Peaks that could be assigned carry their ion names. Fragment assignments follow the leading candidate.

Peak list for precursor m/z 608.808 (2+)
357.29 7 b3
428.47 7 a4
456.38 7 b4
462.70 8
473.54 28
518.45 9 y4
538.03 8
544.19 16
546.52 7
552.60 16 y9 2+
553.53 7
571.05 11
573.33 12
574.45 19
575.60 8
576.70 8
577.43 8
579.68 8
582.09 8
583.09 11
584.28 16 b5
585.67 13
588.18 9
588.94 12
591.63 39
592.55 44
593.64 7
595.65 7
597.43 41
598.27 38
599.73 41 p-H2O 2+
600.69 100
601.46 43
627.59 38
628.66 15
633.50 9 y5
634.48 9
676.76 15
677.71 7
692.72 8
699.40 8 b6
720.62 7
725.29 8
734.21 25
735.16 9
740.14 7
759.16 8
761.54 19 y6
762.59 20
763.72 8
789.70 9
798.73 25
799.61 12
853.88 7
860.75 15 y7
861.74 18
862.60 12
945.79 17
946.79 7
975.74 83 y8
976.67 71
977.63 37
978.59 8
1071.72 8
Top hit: LQDVQDELEK [0.98]
Modified residues: none
Chemical formula: C51H85N13O21
Monoisotopic mass: 1215.5983 Da

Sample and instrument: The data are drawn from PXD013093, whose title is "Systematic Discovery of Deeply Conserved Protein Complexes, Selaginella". The biological source of the sample is Selaginella moellendorffii. Sample details: run type: fraction series; material: green tissue; extract: native protein extract, size exclusion chromatography; fraction: SEC fraction 23. Protein cleavage by trypsin. The measurements were made on Orbitrap Fusion Lumos. Fragment tolerance: 0.5 m/z.